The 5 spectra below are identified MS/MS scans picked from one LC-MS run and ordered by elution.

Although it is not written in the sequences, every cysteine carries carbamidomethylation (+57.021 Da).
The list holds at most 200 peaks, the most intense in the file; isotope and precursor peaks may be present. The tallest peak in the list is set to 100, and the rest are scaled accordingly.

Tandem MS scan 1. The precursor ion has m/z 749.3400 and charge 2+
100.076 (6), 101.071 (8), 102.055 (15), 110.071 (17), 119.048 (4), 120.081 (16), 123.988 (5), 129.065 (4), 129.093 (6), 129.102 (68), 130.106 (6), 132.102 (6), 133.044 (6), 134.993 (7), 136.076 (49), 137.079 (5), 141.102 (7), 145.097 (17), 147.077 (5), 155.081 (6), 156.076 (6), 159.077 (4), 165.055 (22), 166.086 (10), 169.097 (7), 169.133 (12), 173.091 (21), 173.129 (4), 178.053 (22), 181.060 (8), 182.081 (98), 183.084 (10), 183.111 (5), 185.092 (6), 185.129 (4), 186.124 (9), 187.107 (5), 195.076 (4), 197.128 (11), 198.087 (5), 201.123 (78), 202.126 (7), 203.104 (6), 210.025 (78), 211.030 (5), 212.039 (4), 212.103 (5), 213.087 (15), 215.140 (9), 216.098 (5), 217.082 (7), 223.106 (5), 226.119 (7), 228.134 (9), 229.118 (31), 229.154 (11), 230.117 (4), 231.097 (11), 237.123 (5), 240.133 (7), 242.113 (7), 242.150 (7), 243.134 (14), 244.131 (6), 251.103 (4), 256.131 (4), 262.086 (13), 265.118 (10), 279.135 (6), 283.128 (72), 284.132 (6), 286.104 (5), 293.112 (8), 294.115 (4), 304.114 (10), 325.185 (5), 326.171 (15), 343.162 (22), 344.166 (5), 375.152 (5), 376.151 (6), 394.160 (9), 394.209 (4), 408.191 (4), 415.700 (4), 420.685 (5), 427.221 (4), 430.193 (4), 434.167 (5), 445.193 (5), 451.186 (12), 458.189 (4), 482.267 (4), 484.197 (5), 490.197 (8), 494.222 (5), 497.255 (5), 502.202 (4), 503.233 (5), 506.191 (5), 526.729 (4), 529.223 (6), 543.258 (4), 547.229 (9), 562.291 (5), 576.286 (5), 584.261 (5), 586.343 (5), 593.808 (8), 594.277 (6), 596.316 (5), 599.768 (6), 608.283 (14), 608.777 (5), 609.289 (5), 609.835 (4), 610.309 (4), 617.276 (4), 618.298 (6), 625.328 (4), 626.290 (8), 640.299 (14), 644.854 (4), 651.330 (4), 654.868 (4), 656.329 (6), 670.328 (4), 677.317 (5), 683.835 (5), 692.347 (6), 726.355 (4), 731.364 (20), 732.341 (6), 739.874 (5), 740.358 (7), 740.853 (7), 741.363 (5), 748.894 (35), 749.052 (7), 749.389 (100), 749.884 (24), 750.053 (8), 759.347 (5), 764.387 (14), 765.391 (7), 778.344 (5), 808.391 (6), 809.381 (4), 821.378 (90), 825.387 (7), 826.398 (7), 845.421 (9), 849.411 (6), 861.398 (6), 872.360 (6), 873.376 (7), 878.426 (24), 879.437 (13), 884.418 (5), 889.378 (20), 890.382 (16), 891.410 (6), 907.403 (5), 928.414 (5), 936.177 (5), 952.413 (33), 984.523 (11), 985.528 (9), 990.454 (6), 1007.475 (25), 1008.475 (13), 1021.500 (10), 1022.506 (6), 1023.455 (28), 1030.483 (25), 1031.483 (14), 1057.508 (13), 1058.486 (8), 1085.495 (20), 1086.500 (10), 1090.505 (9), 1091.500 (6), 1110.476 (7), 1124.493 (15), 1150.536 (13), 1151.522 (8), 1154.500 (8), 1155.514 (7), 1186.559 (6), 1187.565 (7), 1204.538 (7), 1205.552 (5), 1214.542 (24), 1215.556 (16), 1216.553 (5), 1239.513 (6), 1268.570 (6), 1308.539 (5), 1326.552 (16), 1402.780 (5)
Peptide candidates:
1. DLNM[Oxidation]ENRPVETY isolated at M+1: 0.99
Marked peaks:
- y1, 182.081
- y2, 283.128
- y5, 608.283
- y6, 764.387
- y7, 878.426
- y8, 1007.475
- y9, 1154.500
- y10, 1268.570
- b2, 229.118
- b3, 343.162
- b4, 490.197
- b7, 889.378
- b7 2+, 445.193
- b9, 1085.495
- b9 2+, 543.258
- b10, 1214.542
- y2-H2O, 265.118
- y3-H2O, 394.160
- y7-NH3, 861.398
- y8-NH3, 990.454
- y9-CH4SO, 1090.505
- b7-CH4SO, 825.387
- b7-NH3, 872.360
- b9-CH4SO, 1021.500
- a2, 201.123
- a9, 1057.508
- internal PVE, 326.171
- internal RPVE, 482.267
- internal M[Oxidation]ENR, 547.229
- imm. E, 102.055
- imm. Y, 136.076
- imm. Y isotope, 137.079
- y1 isotope, 183.084
- a2 isotope, 202.126
- y2 isotope, 284.132
- b3 isotope, 344.166
- y5 isotope, 609.289
- y6 isotope, 765.391
- y7 isotope, 879.437
- b7 isotope, 890.382
- y8 isotope, 1008.475
- b9-CH4SO isotope, 1022.506
- b9 isotope, 1086.500
- y9-CH4SO isotope, 1091.500
- b10 isotope, 1215.556
- b10 2nd isotope, 1216.553

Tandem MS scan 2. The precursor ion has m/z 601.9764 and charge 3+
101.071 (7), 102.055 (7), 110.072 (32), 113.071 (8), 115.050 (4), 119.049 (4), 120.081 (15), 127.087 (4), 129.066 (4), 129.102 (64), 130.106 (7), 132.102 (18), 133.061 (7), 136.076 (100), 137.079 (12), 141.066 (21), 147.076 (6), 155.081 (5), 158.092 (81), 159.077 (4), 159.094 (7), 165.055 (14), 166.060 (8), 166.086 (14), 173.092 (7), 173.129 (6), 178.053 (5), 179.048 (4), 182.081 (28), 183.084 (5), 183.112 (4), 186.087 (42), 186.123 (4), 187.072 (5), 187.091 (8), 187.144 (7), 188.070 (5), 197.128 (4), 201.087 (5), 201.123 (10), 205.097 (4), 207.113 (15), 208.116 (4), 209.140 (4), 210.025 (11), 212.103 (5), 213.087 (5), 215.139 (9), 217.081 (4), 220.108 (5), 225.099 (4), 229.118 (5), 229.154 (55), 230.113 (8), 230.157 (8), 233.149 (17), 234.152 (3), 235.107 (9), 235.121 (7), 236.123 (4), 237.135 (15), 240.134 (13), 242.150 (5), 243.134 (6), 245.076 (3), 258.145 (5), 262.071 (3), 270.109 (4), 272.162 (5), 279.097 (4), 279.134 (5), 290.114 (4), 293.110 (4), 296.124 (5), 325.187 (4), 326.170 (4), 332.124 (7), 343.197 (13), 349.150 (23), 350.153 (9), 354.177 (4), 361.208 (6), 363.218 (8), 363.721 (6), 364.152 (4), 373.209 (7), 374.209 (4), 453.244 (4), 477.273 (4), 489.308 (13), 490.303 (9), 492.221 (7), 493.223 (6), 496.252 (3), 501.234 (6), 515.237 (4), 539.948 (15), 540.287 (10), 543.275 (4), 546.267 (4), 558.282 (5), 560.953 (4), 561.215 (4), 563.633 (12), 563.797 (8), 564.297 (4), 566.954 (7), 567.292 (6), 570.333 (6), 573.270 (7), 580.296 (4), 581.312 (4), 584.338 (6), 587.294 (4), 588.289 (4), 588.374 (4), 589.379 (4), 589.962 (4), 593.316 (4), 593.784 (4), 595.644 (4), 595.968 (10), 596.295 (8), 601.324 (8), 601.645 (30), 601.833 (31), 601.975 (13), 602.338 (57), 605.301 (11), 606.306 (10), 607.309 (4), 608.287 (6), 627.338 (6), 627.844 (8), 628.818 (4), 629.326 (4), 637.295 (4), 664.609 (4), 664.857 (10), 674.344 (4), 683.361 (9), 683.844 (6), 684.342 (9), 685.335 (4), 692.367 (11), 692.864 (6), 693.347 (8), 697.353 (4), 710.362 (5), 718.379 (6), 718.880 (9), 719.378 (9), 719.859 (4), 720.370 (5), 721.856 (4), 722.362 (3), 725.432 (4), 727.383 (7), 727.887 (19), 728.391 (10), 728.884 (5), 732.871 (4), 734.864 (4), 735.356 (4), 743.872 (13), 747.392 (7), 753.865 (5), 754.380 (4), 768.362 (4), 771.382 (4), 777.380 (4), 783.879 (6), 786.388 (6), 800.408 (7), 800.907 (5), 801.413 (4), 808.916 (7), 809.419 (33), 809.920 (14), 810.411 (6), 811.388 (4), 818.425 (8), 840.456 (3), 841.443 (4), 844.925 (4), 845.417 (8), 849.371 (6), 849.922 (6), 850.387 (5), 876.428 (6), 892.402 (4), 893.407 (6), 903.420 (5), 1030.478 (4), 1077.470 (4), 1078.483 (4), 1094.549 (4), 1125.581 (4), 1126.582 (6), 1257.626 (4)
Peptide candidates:
1. NAYAEKGDIDHVKQTL isolated at M+2: 0.99
Marked peaks:
- y1, 132.102
- y2, 233.149
- y3, 361.208
- y4, 489.308
- y5, 588.374
- y6, 725.432
- y6 2+, 363.218
- y7, 840.456
- y8 2+, 477.273
- y10, 1125.581
- y11 2+, 627.338
- y13 2+, 727.383
- y14 2+, 808.916
- b2, 186.087
- b3, 349.150
- b8, 849.371
- y2-H2O, 215.139
- y3-H2O, 343.197
- y13-H2O 2+, 718.379
- y14-NH3 2+, 800.408
- b3-NH3, 332.124
- a2, 158.092
- internal YAE, 364.152
- imm. Q, 101.071
- imm. E, 102.055
- imm. H, 110.072
- imm. Y, 136.076
- imm. Y isotope, 137.079
- a2 isotope, 159.094
- b2 isotope, 187.091
- y2 isotope, 234.152
- b3 isotope, 350.153
- y6 2+ isotope, 363.721
- y5 isotope, 589.379
- y11 2+ isotope, 627.844
- y13-H2O 2+ isotope, 718.880
- y13-H2O 2+ 2nd isotope, 719.378
- y13 2+ isotope, 727.887
- y13 2+ 2nd isotope, 728.391
- y14-NH3 2+ isotope, 800.907
- y14-NH3 2+ 2nd isotope, 801.413
- y14 2+ isotope, 809.419
- y14 2+ 2nd isotope, 809.920
- y10 isotope, 1126.582

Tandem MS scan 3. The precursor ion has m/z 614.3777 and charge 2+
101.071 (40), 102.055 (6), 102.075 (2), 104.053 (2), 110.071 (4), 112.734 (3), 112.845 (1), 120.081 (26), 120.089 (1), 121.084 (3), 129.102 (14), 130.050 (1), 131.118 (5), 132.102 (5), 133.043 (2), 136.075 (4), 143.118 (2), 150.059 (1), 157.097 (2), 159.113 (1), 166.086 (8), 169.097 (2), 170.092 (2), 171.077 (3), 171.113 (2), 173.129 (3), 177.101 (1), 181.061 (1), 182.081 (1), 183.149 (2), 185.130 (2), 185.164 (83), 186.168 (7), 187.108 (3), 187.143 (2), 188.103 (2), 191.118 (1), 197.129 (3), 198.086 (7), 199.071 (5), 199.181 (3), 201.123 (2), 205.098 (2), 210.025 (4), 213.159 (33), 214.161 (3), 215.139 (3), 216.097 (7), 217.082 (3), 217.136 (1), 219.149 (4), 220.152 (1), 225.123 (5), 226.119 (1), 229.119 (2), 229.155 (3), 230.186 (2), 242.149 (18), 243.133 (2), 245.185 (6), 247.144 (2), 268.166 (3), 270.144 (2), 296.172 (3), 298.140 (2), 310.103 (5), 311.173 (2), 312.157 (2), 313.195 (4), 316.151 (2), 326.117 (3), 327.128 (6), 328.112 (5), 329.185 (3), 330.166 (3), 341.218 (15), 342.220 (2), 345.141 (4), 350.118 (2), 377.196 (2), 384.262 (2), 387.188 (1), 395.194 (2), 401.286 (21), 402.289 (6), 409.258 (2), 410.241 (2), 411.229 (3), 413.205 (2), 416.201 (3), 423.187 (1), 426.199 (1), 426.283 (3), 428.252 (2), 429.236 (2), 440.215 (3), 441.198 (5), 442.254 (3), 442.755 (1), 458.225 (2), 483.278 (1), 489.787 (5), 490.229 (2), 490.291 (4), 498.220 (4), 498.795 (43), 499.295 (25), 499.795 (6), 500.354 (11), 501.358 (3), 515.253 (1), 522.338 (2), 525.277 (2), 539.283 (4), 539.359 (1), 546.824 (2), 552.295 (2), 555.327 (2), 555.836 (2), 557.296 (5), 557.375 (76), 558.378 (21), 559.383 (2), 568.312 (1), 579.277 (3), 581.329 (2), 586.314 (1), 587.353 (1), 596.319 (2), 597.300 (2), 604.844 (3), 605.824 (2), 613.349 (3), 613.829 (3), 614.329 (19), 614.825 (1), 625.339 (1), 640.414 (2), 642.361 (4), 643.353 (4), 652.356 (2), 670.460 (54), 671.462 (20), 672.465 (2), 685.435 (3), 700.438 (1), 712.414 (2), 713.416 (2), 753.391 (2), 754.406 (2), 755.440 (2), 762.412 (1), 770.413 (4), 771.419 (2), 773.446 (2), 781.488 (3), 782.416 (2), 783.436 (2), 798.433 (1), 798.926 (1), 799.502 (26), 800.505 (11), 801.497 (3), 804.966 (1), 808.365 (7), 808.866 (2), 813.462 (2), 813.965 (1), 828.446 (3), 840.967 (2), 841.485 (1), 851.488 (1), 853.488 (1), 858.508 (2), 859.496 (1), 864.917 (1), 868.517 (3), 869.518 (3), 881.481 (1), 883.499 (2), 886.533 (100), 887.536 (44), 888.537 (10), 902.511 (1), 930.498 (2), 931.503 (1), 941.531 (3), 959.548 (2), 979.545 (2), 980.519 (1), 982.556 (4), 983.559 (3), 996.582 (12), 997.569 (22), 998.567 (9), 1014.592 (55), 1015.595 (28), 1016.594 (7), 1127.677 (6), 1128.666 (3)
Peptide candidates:
1. VLQSELGVRLL isolated at M+1: 0.99
Marked peaks:
- y1, 132.102
- y2, 245.185
- y3, 401.286
- y4, 500.354
- y5, 557.375
- y6, 670.460
- y7, 799.502
- y8, 886.533
- y9, 1014.592
- y10, 1127.677
- b2, 213.159
- b3, 341.218
- b4, 428.252
- b5, 557.296
- y3-NH3, 384.262
- y7-H2O, 781.488
- y8-H2O, 868.517
- y9-H2O, 996.582
- y9-NH3, 997.569
- y9-H2O 2+, 498.795
- b4-H2O, 410.241
- b5-H2O, 539.283
- b9-NH3 2+, 483.278
- a2, 185.164
- internal GV-CO, 129.102
- internal LG-CO, 143.118
- internal GV, 157.097
- internal LG, 171.113
- internal QS-CO, 188.103
- internal QS-H2O, 198.086
- internal SE-H2O, 199.071
- internal EL-CO, 215.139
- internal QS, 216.097
- internal SE, 217.082
- internal EL-H2O, 225.123
- internal LQ, 242.149
- internal EL, 243.133
- internal SEL-H2O, 312.157
- internal QSE-H2O, 327.128
- internal SEL, 330.166
- internal QSE, 345.141
- internal SELG, 387.188
- internal LGVR, 426.283
- internal LQSE, 458.225
- imm. Q, 101.071
- imm. E, 102.055
- imm. Q isotope, 102.075
- a2 isotope, 186.168
- b2 isotope, 214.161
- b3 isotope, 342.220
- y3 isotope, 402.289
- y9-H2O 2+ isotope, 499.295
- y9-H2O 2+ 2nd isotope, 499.795
- y4 isotope, 501.358
- y5 isotope, 558.378
- y5 2nd isotope, 559.383
- y6 isotope, 671.462
- y6 2nd isotope, 672.465
- y7 isotope, 800.505
- y8-H2O isotope, 869.518
- y8 isotope, 887.536
- y8 2nd isotope, 888.537
- y9-NH3 isotope, 998.567
- y9 isotope, 1015.595
- y9 2nd isotope, 1016.594

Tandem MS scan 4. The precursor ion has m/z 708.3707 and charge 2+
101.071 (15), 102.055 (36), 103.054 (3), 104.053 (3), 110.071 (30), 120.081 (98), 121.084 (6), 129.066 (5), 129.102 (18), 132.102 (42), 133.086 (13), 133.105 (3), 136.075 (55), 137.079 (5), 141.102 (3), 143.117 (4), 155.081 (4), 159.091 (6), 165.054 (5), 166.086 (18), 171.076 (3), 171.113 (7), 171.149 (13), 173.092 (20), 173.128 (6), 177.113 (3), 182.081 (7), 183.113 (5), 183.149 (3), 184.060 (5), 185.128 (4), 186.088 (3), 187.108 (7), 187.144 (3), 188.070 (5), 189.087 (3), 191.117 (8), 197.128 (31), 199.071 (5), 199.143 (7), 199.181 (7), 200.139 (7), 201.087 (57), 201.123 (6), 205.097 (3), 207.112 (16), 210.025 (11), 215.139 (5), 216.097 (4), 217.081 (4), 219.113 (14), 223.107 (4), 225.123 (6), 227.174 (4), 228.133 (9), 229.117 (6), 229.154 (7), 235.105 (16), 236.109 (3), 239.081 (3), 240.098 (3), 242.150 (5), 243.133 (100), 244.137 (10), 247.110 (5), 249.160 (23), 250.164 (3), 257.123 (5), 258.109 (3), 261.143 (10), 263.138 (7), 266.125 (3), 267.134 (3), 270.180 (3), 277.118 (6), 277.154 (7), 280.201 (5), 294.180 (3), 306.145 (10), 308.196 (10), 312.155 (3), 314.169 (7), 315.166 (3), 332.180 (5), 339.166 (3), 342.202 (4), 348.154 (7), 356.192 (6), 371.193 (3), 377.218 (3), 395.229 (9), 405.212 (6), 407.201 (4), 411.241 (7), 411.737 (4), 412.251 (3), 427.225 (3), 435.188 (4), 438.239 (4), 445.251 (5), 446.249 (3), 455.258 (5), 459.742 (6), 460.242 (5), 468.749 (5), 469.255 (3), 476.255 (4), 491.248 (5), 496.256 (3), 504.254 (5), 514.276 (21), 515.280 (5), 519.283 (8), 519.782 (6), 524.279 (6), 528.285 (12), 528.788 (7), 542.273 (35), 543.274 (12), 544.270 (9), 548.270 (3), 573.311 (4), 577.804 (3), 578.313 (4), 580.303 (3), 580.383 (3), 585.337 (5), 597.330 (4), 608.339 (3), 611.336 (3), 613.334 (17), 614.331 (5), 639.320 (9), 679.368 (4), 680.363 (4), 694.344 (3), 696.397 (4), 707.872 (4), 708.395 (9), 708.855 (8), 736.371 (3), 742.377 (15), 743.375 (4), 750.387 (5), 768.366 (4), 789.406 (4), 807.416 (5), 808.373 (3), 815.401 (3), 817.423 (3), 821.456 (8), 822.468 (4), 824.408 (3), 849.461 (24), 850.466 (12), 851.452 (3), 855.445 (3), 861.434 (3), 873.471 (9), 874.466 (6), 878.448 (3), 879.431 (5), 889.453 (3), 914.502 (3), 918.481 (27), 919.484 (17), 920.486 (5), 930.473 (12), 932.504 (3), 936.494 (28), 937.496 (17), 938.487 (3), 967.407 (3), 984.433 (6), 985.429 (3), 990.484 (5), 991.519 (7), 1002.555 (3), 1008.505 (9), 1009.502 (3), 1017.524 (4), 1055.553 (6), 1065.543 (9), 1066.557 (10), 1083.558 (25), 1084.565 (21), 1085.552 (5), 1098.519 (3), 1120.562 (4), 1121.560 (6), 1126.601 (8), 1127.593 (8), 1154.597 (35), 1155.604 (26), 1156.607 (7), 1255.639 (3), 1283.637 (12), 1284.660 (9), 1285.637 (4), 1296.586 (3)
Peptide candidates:
1. YLQHPPISFAEL isolated at M+1: 0.99
Marked peaks:
- y1, 132.102
- y2, 261.143
- y3, 332.180
- y6, 679.368
- y8, 873.471
- b2, 277.154
- b3, 405.212
- b4, 542.273
- b5, 639.320
- b6, 736.371
- b7, 849.461
- b8, 936.494
- b8 2+, 468.749
- b9, 1083.558
- b10, 1154.597
- b10 2+, 577.804
- b11, 1283.637
- y2-H2O, 243.133
- y3-H2O, 314.169
- y5-H2O, 548.270
- y10-NH3, 1121.560
- b8-H2O, 918.481
- b8-H2O 2+, 459.742
- b9-H2O, 1065.543
- a2, 249.160
- a3, 377.218
- a4, 514.276
- a10, 1126.601
- a11, 1255.639
- prec 2+, 707.872
- internal AE-CO, 173.092
- internal IS-CO, 173.128
- internal IS-H2O, 183.113
- internal FA-CO, 191.117
- internal AE, 201.087
- internal IS, 201.123
- internal SF-CO, 207.112
- internal FA, 219.113
- internal SF, 235.105
- internal LQ, 242.150
- internal QH, 266.125
- internal SFA, 306.145
- internal PPI, 308.196
- internal FAE, 348.154
- internal PPIS, 395.229
- internal SFAE, 435.188
- internal HPPI, 445.251
- internal PPISFA, 613.334
- imm. Q, 101.071
- imm. E, 102.055
- imm. H, 110.071
- imm. F, 120.081
- imm. Y, 136.075
- imm. F isotope, 121.084
- y1 isotope, 133.105
- imm. Y isotope, 137.079
- internal SF isotope, 236.109
- y2-H2O isotope, 244.137
- a2 isotope, 250.164
- b8-H2O 2+ isotope, 460.242
- b8 2+ isotope, 469.255
- a4 isotope, 515.280
- b4 isotope, 543.274
- b7 isotope, 850.466
- b8-H2O isotope, 919.484
- b8-H2O 2nd isotope, 920.486
- b8 isotope, 937.496
- b9 isotope, 1084.565
- b10 isotope, 1155.604
- b10 2nd isotope, 1156.607

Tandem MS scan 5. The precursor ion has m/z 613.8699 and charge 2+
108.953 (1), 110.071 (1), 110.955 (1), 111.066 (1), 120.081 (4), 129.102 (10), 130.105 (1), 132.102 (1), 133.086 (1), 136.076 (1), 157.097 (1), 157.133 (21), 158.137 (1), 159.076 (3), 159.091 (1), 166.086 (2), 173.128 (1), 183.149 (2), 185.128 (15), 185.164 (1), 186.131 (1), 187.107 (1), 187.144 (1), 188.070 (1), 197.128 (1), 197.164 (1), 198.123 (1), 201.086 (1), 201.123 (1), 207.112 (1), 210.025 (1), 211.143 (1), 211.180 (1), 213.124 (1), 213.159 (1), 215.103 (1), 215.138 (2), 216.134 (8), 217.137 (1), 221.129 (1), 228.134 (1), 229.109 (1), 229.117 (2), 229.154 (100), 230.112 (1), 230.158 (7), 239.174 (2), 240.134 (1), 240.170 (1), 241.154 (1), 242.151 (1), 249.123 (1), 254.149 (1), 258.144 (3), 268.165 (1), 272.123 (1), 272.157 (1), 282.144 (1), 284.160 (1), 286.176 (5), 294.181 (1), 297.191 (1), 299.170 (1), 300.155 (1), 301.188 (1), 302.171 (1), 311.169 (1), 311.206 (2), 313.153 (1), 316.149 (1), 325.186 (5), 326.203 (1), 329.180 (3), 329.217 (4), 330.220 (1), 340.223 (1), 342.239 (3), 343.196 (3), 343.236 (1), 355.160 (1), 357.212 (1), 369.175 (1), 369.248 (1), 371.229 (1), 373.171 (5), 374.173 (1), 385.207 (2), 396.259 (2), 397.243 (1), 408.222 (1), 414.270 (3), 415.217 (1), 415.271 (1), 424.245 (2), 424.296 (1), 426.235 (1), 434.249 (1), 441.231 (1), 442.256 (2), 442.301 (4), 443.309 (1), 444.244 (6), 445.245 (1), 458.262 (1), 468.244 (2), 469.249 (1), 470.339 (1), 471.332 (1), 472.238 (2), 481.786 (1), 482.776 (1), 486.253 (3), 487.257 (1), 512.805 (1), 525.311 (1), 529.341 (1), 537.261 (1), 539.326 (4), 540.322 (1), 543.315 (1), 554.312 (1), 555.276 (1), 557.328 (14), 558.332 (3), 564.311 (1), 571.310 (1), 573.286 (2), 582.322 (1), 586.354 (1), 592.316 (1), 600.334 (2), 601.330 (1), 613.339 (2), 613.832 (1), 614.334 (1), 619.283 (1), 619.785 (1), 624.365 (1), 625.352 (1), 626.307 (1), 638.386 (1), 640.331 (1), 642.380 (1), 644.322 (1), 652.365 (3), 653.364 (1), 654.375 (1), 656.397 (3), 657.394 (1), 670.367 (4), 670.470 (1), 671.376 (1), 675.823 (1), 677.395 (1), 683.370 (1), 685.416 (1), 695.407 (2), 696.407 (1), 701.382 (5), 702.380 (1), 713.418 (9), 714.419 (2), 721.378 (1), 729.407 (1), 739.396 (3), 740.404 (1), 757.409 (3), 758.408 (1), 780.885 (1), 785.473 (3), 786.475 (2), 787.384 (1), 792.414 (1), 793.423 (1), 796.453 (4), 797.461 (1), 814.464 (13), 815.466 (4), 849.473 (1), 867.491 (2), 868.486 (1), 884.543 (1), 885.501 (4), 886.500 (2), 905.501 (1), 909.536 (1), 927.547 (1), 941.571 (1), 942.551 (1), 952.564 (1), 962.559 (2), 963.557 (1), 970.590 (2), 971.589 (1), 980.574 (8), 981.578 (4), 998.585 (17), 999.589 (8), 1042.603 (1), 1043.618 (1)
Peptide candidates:
1. ALTGVDLSKIPL: 0.99
Marked peaks:
- y1, 132.102
- y2, 229.154
- y3, 342.239
- y7, 785.473
- y8, 884.543
- y9, 941.571
- y10, 1042.603
- b2, 185.128
- b3, 286.176
- b4, 343.196
- b7, 670.367
- b8, 757.409
- b9, 885.501
- b10, 998.585
- y2-H2O, 211.143
- y10-H2O 2+, 512.805
- b3-H2O, 268.165
- b4-H2O, 325.186
- b7-H2O, 652.365
- b8-H2O, 739.396
- b9-H2O, 867.491
- b9-H2O 2+, 434.249
- b10-H2O, 980.574
- a2, 157.133
- a7, 642.380
- a8, 729.407
- a10, 970.590
- internal GV-CO, 129.102
- internal GV, 157.097
- internal TG, 159.076
- internal LS-CO, 173.128
- internal VD-CO, 187.107
- internal LT-CO, 187.144
- internal LT-H2O, 197.128
- internal SK-H2O, 198.123
- internal LS, 201.123
- internal VD, 215.103
- internal LT, 215.138
- internal SK, 216.134
- internal DL, 229.117
- internal TGV-H2O, 240.134
- internal LTG-H2O, 254.149
- internal TGV, 258.144
- internal GVD, 272.123
- internal LTG, 272.157
- internal LSK-H2O, 311.206
- internal DLS, 316.149
- internal LSK, 329.217
- internal LTGV, 371.229
- internal TGVD, 373.171
- internal GVDL, 385.207
- internal VDLS, 415.217
- internal LSKI, 442.301
- internal DLSK, 444.244
- internal GV-CO isotope, 130.105
- a2 isotope, 158.137
- b2 isotope, 186.131
- internal SK isotope, 217.137
- y2 isotope, 230.158
- internal LSK isotope, 330.220
- internal TGVD isotope, 374.173
- internal LSKI isotope, 443.309
- internal DLSK isotope, 445.245
- b7-H2O isotope, 653.364
- b7 isotope, 671.376
- b8-H2O isotope, 740.404
- b8 isotope, 758.408
- y7 isotope, 786.475
- b9 isotope, 886.500
- a10 isotope, 971.589
- b10-H2O isotope, 981.578
- b10 isotope, 999.589

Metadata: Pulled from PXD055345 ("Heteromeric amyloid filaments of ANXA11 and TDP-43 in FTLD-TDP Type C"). Source organism: Homo sapiens. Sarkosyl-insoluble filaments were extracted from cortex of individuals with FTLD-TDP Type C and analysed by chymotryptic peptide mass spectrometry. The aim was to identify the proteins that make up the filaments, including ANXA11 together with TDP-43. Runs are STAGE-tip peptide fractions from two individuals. The sample: material: prefrontal cortex, sarkosyl-insoluble filament extract; clinical group: FTLD-TDP type C; extract: sarkosyl-insoluble, chymotrypsin digest; fraction: 1. The protease here was chymotrypsin. Instrument = Q Exactive Plus; fragmentation = HCD.